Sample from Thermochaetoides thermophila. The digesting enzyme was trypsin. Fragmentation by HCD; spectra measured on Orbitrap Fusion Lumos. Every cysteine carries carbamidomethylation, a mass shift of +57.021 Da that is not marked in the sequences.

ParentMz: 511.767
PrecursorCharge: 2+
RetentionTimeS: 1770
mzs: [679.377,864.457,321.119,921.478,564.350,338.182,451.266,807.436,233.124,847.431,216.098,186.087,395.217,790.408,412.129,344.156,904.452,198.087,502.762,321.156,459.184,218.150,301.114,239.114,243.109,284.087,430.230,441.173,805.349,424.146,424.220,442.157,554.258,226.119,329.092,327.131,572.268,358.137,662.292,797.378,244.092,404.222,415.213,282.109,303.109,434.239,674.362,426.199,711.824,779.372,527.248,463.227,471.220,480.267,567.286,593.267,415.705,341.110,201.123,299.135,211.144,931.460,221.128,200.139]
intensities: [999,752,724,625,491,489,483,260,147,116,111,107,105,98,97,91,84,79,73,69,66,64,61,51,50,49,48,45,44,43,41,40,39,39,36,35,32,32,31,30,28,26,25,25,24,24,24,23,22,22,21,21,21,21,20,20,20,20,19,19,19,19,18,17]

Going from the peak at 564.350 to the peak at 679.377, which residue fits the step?
A difference of 115.027 is observed; it matches aspartate (D), residue mass 115.027.

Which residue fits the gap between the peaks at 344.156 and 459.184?
The observed gap, 115.028, agrees with the residue mass of aspartate (D), 115.027.

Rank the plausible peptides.
* TGGQDLIYR (prob. 0.99)

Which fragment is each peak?
679.377 -> y5 | 864.457 -> y7 | 921.478 -> y8 | 564.350 -> y4 | 338.182 -> y2 | 451.266 -> y3 | 807.436 -> y6 | 847.431 -> y7-NH3 | 216.098 -> b3 | 186.087 -> int(GQ) | 395.217 -> y6-H2O++ | 790.408 -> y6-NH3 | 344.156 -> b4 | 904.452 -> y8-NH3 | 198.087 -> b3-H2O | 502.762 -> precursor-H2O++ | 321.156 -> y2-NH3 | 459.184 -> b5 | 301.114 -> int(GQD) | 243.109 -> int(GGQ) | 441.173 -> b5-H2O | 424.220 -> y7-NH3++ | 442.157 -> b5-NH3 | 554.258 -> b6-H2O | 327.131 -> b4-NH3 | 572.268 -> b6 | 358.137 -> int(GGQD) | 244.092 -> int(QD) | 404.222 -> y6++ | 434.239 -> y3-NH3

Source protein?
Uncharacterized protein (CTHT_0034390, G0S669, Chaetomium thermophilum), residues 190 to 198.

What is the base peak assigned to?
For m/z 679.377, the assignment is y5: the last 5 residues (DLIYR), charge 1+.